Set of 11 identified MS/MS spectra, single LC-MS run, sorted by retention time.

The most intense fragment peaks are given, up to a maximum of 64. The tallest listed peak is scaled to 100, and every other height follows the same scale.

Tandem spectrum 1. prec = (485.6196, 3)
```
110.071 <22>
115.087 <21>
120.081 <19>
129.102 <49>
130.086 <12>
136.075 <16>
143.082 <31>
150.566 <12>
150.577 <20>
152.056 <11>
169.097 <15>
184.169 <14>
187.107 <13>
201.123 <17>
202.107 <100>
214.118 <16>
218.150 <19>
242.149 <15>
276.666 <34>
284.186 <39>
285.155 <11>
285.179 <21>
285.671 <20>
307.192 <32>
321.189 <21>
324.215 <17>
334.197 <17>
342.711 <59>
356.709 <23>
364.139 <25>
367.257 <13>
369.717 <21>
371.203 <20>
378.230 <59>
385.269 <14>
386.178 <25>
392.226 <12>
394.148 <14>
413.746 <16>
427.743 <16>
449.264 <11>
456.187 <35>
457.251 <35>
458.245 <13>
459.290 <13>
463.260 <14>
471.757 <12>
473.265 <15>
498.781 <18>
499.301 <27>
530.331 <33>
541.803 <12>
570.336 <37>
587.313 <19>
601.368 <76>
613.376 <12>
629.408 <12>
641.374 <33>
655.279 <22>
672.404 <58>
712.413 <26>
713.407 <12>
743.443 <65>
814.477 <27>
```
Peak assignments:
| m/z | ion |
|---|---|
| 218.150 | y2 +AK |
| 459.290 | y4 +LQ |
| 530.331 | y5 +A |
| 601.368 | y6 +A |
| 672.404 | y7 +A |
| 743.443 | y8 +A |
| 814.477 | y9 +A |
| 371.203 | b3 +RVD |
| 499.301 | b4 +K |
| 570.336 | b5 +A |
| 285.671 | b5^2+ |
| 641.374 | b6 +A |
| 321.189 | b6^2+ |
| 712.413 | b7 +A |
| 356.709 | b7^2+ |
| 392.226 | b8^2+ +A |
| 427.743 | b9^2+ +A |
| 463.260 | b10^2+ +A |
| 498.781 | b11^2+ +A |
| 129.102 | y1-18 |
| 130.086 | y1-17 |
| 201.123 | y2-17 |
| 120.081 | b2-17^2+ |
| 276.666 | b5-18^2+ |
| 613.376 | a6 |
| 115.087 | internal-AA-28 |
| 143.082 | internal-AA |
| 214.118 | internal-AAA |
| 242.149 | internal-LQ |
| 285.155 | internal-AAAA |
Candidate peptides: {"RVDKAAAAAAALQAK": "confident, 99%"}
Bond coverage: 10 of 14
From protein: Large ribosomal subunit protein uL4 (RPL4, P36578)
Species: Homo sapiens

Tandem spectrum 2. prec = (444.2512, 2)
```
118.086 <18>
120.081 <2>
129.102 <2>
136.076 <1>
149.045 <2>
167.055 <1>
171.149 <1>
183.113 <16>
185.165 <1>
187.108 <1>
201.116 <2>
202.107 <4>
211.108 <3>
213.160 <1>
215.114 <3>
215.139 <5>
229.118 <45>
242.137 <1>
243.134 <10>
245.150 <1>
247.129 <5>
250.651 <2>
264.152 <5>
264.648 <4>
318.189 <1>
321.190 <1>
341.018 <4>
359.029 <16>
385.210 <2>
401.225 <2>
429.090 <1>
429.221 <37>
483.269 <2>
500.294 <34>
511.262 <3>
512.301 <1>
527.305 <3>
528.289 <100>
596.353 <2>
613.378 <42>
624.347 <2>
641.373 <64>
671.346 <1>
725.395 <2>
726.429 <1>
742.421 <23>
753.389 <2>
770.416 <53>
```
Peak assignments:
| m/z | ion |
|---|---|
| 118.086 | y1 +V |
| 247.129 | y2 +E |
| 429.221 | b4 |
| 215.114 | b4^2+ |
| 528.289 | b5 +V |
| 264.648 | b5^2+ |
| 641.373 | b6 +L |
| 321.190 | b6^2+ |
| 770.416 | b7 +E |
| 229.118 | y2-18 |
| 511.262 | b5-17 |
| 624.347 | b6-17 |
| 753.389 | b7-17 |
| 401.225 | a4 |
| 500.294 | a5 |
| 613.378 | a6 |
| 742.421 | a7 |
| 185.165 | internal-VL-28 |
| 213.160 | internal-VL |
| 215.139 | internal-LE-28 |
| 243.134 | internal-LE |
Candidate peptides: {"RSGQVLEV": "fairly confident, 95%"}
Bond coverage: 4 of 7

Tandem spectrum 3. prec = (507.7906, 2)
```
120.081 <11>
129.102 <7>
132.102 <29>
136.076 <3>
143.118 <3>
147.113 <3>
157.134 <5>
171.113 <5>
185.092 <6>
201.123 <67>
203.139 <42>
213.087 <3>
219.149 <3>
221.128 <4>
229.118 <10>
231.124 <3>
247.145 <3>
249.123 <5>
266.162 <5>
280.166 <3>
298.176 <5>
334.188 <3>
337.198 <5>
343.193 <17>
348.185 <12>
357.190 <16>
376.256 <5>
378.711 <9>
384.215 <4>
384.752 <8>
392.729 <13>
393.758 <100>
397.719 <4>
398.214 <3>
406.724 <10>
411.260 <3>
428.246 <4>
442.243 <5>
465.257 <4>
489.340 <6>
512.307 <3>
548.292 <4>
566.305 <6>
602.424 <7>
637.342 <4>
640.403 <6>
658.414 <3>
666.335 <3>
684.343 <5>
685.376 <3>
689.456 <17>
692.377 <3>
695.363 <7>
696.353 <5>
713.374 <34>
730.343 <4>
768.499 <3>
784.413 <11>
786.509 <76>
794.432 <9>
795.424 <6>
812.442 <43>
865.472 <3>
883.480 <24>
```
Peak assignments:
| m/z | ion |
|---|---|
| 132.102 | y1 +L |
| 203.139 | y2 +A |
| 266.162 | b2 +KH |
| 337.198 | b3 +A |
| 465.257 | b4 +Q |
| 566.305 | b5 +T |
| 713.374 | b6 +F |
| 357.190 | b6^2+ |
| 812.442 | b7 +V |
| 406.724 | b7^2+ |
| 883.480 | b8 +A |
| 442.243 | b8^2+ |
| 548.292 | b5-18 |
| 695.363 | b6-18 |
| 696.353 | b6-17 |
| 348.185 | b6-18^2+ |
| 794.432 | b7-18 |
| 397.719 | b7-18^2+ |
| 398.214 | b7-17^2+ |
| 865.472 | b8-18 |
| 685.376 | a6 |
| 120.081 | Imm-F |
Candidate peptides: {"KHAQTFVAL": "confident, 99%"}
Bond coverage: 7 of 8
From protein: G1/S-specific cyclin-D1 (CCND1, P24385)
Species: Homo sapiens

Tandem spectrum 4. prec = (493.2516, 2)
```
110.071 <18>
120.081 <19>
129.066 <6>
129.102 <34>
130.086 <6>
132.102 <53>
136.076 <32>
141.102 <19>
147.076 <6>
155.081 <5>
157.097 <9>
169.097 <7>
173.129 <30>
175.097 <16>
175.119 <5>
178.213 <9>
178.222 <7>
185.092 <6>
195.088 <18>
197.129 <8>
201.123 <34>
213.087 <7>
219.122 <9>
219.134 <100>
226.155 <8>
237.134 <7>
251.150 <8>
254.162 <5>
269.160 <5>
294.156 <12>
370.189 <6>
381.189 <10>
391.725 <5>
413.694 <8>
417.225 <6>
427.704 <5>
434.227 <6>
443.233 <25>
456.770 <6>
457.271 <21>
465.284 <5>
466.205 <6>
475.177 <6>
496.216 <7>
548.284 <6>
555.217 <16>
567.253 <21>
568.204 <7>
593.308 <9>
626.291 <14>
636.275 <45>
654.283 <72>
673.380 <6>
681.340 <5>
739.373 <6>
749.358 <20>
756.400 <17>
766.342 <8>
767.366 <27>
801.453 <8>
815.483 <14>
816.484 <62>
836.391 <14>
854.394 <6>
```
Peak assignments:
| m/z | ion |
|---|---|
| 132.102 | y1 +L |
| 219.134 | y2 +S |
| 195.088 | b2 +GH |
| 294.156 | b3 +V |
| 381.189 | b4 +S |
| 496.216 | b5 +D |
| 567.253 | b6 +A |
| 654.283 | b7 +S |
| 767.366 | b8 +I |
| 854.394 | b9 +S |
| 427.704 | b9^2+ |
| 201.123 | y2-18 |
| 636.275 | b7-18 |
| 749.358 | b8-18 |
| 836.391 | b9-18 |
| 626.291 | a7 |
| 739.373 | a8 |
| 237.134 | internal-HV |
| 110.071 | Imm-H |
Candidate peptides: {"GHVSDASISL": "confident, 99%"}
Bond coverage: 8 of 9
From protein: Gamma-tubulin complex component 6 (TUBGCP6, Q96RT7)
Species: Homo sapiens

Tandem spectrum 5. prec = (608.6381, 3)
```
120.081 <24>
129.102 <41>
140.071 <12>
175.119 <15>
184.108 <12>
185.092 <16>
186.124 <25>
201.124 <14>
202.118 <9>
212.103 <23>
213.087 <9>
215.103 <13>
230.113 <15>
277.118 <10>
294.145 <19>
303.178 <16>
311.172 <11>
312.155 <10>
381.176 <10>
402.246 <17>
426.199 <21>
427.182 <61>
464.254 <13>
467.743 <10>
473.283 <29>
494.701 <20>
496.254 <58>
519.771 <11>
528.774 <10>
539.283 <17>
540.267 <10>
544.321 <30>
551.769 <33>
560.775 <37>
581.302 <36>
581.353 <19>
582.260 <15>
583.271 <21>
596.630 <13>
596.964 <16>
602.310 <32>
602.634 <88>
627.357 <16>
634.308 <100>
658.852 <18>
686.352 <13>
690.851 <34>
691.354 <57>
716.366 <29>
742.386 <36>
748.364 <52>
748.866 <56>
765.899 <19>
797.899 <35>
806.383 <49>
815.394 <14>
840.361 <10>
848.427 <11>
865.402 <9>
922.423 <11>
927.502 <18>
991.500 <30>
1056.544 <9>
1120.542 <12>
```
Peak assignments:
| m/z | ion |
|---|---|
| 175.119 | y1 +R |
| 303.178 | y2 +Q |
| 402.246 | y3 +V |
| 473.283 | y4 +A |
| 544.321 | y5 +A |
| 691.354 | y6 +M(ox) |
| 806.383 | y7 +D |
| 467.743 | y8^2+ +K |
| 991.500 | y9 +G |
| 496.254 | y9^2+ |
| 1120.542 | y10 +E |
| 560.775 | y10^2+ |
| 634.308 | y11^2+ +F |
| 690.851 | y12^2+ +L |
| 748.364 | y13^2+ +D |
| 797.899 | y14^2+ +V |
| 848.427 | y15^2+ +T |
| 230.113 | b2 +QT |
| 627.357 | y6-64 |
| 742.386 | y7-64 |
| 927.502 | y9-64 |
| 464.254 | y9-64^2+ |
| 1056.544 | y10-64 |
| 528.774 | y10-64^2+ |
| 551.769 | y10-18^2+ |
| 602.310 | y11-64^2+ |
| 658.852 | y12-64^2+ |
| 716.366 | y13-64^2+ |
| 765.899 | y14-64^2+ |
| 212.103 | b2-18 |
| 213.087 | b2-17 |
| 311.172 | b3-18 |
| 312.155 | b3-17 |
| 426.199 | b4-18 |
| 427.182 | b4-17 |
| 539.283 | b5-18 |
| 540.267 | b5-17 |
| 686.352 | b6-18 |
| 815.394 | b7-18 |
| 202.118 | a2 |
| 602.634 | precursor-18^3+ |
| 186.124 | internal-GK |
| 201.124 | internal-TV |
| 215.103 | internal-VD |
| 277.118 | internal-FE |
| 120.081 | Imm-F |
| 748.866 | y13^2+ 13C |
Candidate peptides: {"QTVDLFEGKDM(ox)AAVQR": "confident, 99%"}
Bond coverage: 15 of 15
From protein: Transgelin (TAGLN, Q01995)
Species: Homo sapiens

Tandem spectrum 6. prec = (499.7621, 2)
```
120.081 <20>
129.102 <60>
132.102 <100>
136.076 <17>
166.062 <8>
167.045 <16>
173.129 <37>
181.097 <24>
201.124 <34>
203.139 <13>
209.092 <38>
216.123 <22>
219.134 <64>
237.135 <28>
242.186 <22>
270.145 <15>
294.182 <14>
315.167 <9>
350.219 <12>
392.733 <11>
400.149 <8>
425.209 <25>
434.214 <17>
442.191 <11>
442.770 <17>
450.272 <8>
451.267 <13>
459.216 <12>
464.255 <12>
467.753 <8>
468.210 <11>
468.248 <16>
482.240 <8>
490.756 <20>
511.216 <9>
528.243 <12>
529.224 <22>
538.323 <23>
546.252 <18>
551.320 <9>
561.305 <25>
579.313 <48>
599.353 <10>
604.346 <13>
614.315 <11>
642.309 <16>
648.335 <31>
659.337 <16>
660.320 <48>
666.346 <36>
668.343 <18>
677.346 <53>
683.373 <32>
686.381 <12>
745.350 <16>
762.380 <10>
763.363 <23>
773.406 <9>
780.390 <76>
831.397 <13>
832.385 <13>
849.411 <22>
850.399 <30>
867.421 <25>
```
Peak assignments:
| m/z | ion |
|---|---|
| 132.102 | y1 +L |
| 219.134 | y2 +S |
| 677.346 | y6 |
| 209.092 | b2 +(pyro)-QP |
| 450.272 | b4 +IK |
| 579.313 | b5 +E |
| 666.346 | b6 +S |
| 780.390 | b7 +N |
| 867.421 | b8 +S |
| 434.214 | b8^2+ |
| 201.124 | y2-18 |
| 315.167 | y3-18 |
| 659.337 | y6-18 |
| 660.320 | y6-17 |
| 773.406 | y7-17 |
| 561.305 | b5-18 |
| 648.335 | b6-18 |
| 762.380 | b7-18 |
| 763.363 | b7-17 |
| 849.411 | b8-18 |
| 850.399 | b8-17 |
| 425.209 | b8-18^2+ |
| 181.097 | a2 |
| 294.182 | a3 |
| 551.320 | a5 |
| 490.756 | precursor-18^2+ |
| 242.186 | internal-IK |
Candidate peptides: {"(pyro)-QPIKESNSL": "confident, 99%"}
Bond coverage: 7 of 8
From protein: Ubiquitin carboxyl-terminal hydrolase 24 (USP24, Q9UPU5)
Species: Homo sapiens

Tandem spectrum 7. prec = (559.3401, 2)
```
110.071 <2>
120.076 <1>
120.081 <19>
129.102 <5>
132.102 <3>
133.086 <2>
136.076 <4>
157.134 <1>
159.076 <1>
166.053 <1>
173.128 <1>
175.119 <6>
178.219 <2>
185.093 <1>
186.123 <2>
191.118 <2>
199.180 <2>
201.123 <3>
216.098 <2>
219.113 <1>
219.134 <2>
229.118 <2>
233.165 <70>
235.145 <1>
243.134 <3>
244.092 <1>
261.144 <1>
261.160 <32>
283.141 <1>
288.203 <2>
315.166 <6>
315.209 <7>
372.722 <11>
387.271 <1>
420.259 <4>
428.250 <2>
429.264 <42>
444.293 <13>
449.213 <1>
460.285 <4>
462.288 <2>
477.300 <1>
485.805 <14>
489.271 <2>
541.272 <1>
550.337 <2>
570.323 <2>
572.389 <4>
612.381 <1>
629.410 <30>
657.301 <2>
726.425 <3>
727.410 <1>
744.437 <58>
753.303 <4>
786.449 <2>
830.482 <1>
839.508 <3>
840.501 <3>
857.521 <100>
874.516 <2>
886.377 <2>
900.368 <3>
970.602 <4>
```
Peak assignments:
| m/z | ion |
|---|---|
| 175.119 | y1 +R |
| 288.203 | y2 +L |
| 387.271 | y3 +V |
| 444.293 | y4 +G |
| 572.389 | y5 +K |
| 629.410 | y6 +G |
| 315.209 | y6^2+ |
| 744.437 | y7 +D |
| 372.722 | y7^2+ |
| 857.521 | y8 +I |
| 429.264 | y8^2+ |
| 970.602 | y9 +I |
| 485.805 | y9^2+ |
| 261.160 | b2 +FI |
| 489.271 | b4 +ID |
| 830.482 | b8 |
| 612.381 | y6-17 |
| 726.425 | y7-18 |
| 727.410 | y7-17 |
| 839.508 | y8-18 |
| 840.501 | y8-17 |
| 420.259 | y8-18^2+ |
| 233.165 | a2 |
| 550.337 | precursor-18^2+ |
| 186.123 | internal-GK |
| 201.123 | internal-ID-28 |
| 229.118 | internal-ID |
| 120.081 | Imm-F |
Candidate peptides: {"FIIDGKGVLR": "confident, 99%"}
Bond coverage: 9 of 9
From protein: Peroxiredoxin-2 (PRDX2, P32119)
Species: Homo sapiens

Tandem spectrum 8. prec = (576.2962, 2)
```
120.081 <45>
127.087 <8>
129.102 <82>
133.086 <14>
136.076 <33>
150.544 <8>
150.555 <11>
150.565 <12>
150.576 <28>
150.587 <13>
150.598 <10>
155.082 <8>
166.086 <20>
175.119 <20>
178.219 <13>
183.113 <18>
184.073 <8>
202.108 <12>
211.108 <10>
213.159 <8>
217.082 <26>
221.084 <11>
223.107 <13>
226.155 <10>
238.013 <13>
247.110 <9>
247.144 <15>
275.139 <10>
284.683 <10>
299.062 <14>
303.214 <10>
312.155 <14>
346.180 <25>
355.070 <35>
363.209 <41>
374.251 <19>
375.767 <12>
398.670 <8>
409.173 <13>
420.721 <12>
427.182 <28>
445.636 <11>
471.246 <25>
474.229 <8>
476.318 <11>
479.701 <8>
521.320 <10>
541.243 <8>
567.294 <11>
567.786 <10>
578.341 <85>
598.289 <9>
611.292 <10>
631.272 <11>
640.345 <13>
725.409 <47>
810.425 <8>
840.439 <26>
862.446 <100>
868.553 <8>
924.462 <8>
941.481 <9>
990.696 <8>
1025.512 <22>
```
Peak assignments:
| m/z | ion |
|---|---|
| 175.119 | y1 +R |
| 303.214 | y2 +K |
| 374.251 | y3 +A |
| 521.320 | y4 +F |
| 578.341 | y5 +G |
| 725.409 | y6 +F |
| 363.209 | y6^2+ |
| 840.439 | y7 +D |
| 420.721 | y7^2+ |
| 941.481 | y8 +T |
| 471.246 | y8^2+ |
| 211.108 | b2 +(pyro)-QV |
| 312.155 | b3 +T |
| 427.182 | b4 +D |
| 631.272 | b6 +FG |
| 924.462 | y8-17 |
| 409.173 | b4-18 |
| 183.113 | a2 |
| 567.294 | precursor-18^2+ |
| 567.786 | precursor-17^2+ |
| 120.081 | Imm-F |
Candidate peptides: {"(pyro)-QVTDFGFAKR": "confident, 99%"}
Bond coverage: 8 of 9

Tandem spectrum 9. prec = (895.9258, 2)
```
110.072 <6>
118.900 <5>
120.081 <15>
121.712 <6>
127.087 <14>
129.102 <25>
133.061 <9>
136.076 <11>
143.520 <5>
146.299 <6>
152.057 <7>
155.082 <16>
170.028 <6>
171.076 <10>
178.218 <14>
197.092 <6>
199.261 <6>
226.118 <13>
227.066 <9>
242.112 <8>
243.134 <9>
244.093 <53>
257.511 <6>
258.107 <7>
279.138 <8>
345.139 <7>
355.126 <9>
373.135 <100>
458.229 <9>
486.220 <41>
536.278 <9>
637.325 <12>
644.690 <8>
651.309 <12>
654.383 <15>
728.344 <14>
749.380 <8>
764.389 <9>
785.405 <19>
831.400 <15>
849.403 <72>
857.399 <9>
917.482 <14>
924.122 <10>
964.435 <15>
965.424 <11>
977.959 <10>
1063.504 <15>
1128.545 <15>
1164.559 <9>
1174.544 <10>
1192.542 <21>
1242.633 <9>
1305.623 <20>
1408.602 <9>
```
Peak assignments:
| m/z | ion |
|---|---|
| 279.138 | y2 +M(ox)L |
| 536.278 | y4 +KE |
| 637.325 | y5 +T |
| 849.403 | y7 +PD |
| 964.435 | y8 +D |
| 1063.504 | y9 +V |
| 1192.542 | y10 +E |
| 1305.623 | y11 +I |
| 244.093 | b2 +DQ |
| 373.135 | b3 +E |
| 486.220 | b4 +I |
| 728.344 | b6 +IE |
| 785.405 | y7-64 |
| 831.400 | y7-18 |
| 1128.545 | y10-64 |
| 1174.544 | y10-18 |
| 227.066 | b2-17 |
| 355.126 | b3-18 |
| 345.139 | a3 |
| 243.134 | internal-EI |
| 258.107 | internal-QE |
Candidate peptides: {"DQEIIEVDPDTKEM(ox)L": "confident, 99%"}
Bond coverage: 10 of 14
From protein: Small ribosomal subunit protein eS17 (RPS17, P08708)
Species: Homo sapiens

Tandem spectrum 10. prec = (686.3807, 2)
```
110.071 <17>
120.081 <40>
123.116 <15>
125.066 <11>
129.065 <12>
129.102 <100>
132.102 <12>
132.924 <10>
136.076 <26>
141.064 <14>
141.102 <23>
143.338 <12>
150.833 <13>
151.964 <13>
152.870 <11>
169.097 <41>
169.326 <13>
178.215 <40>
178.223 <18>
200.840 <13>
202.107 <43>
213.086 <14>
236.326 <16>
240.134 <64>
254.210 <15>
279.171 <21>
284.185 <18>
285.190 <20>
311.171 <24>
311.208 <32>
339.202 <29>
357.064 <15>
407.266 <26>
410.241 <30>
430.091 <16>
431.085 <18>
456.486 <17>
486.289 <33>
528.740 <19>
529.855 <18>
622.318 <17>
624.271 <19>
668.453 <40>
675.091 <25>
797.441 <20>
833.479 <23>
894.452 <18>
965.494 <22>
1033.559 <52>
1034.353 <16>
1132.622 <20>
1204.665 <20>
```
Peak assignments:
| m/z | ion |
|---|---|
| 279.171 | y2 +LF |
| 407.266 | y3 +K |
| 833.479 | y7 |
| 1033.559 | y9 +AE |
| 1132.622 | y10 +V |
| 169.097 | b2 +AP |
| 240.134 | b3 +A |
| 339.202 | b4 +V |
| 410.241 | b5 +A |
| 965.494 | b10 |
| 622.318 | b7-18 |
| 141.102 | a2 |
| 311.208 | a4 |
| 120.081 | Imm-F |
Candidate peptides: {"APAVAETPDIKLF": "confident, 99%"}
Bond coverage: 7 of 12
From protein: Small ribosomal subunit protein uS7 (RPS5, P46782)
Species: Homo sapiens

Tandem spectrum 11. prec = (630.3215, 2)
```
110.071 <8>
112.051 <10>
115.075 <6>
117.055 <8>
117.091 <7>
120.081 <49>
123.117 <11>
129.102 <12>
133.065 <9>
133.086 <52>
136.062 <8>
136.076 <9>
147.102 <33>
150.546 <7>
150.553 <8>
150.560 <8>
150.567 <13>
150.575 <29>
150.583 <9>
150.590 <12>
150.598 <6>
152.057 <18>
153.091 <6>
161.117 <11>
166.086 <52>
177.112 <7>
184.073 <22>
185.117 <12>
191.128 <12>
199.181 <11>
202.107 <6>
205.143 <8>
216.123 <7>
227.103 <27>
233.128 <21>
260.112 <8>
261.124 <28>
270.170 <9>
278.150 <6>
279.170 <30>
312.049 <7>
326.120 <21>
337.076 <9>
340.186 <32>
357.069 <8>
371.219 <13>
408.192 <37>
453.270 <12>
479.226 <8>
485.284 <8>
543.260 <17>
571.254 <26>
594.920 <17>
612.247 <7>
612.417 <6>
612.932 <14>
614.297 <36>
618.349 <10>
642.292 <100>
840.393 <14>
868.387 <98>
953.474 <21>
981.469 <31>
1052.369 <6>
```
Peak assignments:
| m/z | ion |
|---|---|
| 166.086 | y1 +F |
| 279.170 | y2 +L |
| 618.349 | y5 +PEL |
| 261.124 | b2 +PY |
| 408.192 | b3 +F |
| 571.254 | b4 +Y |
| 642.292 | b5 +A |
| 868.387 | b7 +PE |
| 981.469 | b8 +L |
| 233.128 | a2 |
| 543.260 | a4 |
| 614.297 | a5 |
| 840.393 | a7 |
| 953.474 | a8 |
| 227.103 | internal-PE |
| 340.186 | internal-PEL |
| 453.270 | internal-PELL |
| 479.226 | internal-FYAP |
| 120.081 | Imm-F |
| 136.076 | Imm-Y |
Candidate peptides: {"PYFYAPELLF": "confident, 99%"}
Bond coverage: 7 of 9
From protein: Albumin (ALB, P02768)
Species: Homo sapiens

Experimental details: The sample is from Homo sapiens. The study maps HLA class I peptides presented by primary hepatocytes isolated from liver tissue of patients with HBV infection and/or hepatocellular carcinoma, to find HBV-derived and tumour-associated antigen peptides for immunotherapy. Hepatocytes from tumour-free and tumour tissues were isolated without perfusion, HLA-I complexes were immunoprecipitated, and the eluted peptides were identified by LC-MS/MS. Sample details: extract: HLA-I bound peptides (immunoprecipitation). There was no protease digestion in this experiment. The instrument was Orbitrap Fusion Lumos, and the fragmentation method was HCD.